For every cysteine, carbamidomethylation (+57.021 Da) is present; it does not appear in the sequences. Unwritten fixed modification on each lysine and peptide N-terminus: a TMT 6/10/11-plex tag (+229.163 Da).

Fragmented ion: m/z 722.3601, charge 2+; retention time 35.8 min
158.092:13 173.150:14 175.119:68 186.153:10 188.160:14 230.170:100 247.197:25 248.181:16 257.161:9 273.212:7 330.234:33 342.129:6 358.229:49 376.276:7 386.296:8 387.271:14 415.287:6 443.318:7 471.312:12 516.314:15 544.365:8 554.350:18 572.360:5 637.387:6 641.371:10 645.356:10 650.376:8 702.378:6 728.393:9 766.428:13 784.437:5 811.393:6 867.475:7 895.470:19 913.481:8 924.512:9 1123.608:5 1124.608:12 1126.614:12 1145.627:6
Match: QIT(+79.97)M(+15.99)EELVR (0.99)
Mods: phosphorylation on T3 and oxidation on M4
Matched intensity: 58%
Cleavages seen: 6 of 8
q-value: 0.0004
Protein: Plectin (PLEC, Q15149)
Residues: 4028-4036
Taxon: Homo sapiens
Precursor neutral mass: 1442.706 Da
Order not fixed by the main ion series: T3-M4, L7-V8
Fragment annotation: 158.092: y_1-NH3 | 175.119: y_1 | 230.170: cleaved tag | 257.161: y_2-NH3 | 330.234: a_1 | 358.229: b_1 | 387.271: y_3 | 443.318: a_2 | 471.312: b_2 | 516.314: y_4 | 554.350: b_3-H3PO4 | 645.356: y_5 | 728.393: y_6-CH4SO

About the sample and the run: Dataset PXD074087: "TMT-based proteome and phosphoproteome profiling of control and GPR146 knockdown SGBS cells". The origin of the sample is Homo sapiens. Sample conditions: strain: SGBS; material: preadipocyte cells; extract: TiO2-enriched phosphopeptides; multiplexed conditions: control and GPR146 knockdown, 3 replicates each. Cleavage enzyme: trypsin. Instrument: Orbitrap Fusion Lumos, HCD.